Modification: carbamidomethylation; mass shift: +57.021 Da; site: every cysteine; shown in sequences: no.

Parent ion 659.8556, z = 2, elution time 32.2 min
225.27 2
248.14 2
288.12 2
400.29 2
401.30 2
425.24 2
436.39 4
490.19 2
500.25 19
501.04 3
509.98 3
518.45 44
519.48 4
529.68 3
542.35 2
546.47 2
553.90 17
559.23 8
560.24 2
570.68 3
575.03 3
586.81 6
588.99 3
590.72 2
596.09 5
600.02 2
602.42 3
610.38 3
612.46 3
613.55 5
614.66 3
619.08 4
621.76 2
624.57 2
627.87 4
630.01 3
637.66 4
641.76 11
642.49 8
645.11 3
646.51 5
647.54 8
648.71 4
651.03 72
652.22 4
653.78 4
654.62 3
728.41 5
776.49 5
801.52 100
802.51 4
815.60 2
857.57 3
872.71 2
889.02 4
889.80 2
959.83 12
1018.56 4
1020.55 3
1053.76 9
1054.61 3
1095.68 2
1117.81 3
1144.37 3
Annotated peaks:
801.52 y7
959.83 y9 +SA
553.90 y10 2+ +M(+15.99)
610.38 y11 2+ +L
518.45 b5
728.41 b7 +PL
815.60 b8 +S
500.25 b5-H2O
651.03 parent-H2O 2+
519.48 b5 13C
802.51 y7 13C
Best hit: VLM(+15.99)SAPLSTDLR
Probability: 0.99
Molecular formula: C56H99N15O19S
Matched intensity: 60%
Cleavages seen: 6 of 11
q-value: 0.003
Residues the ladder does not order: S4-A5, P6-L7, T9-R12

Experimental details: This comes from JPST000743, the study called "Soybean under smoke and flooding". The study asks how plant-derived smoke affects early growth of soybean and its tolerance to flooding. Soybean seedlings were treated with 2000 ppm plant-derived smoke or left untreated, with or without flooding stress, and roots including hypocotyl were analysed by gel-free/label-free proteomics and metabolomics. The sample: organism: Glycine max. Protease: trypsin. Measurements were performed with LTQ Orbitrap as the instrument. MS2 resolution: low (0.5 m/z tolerance).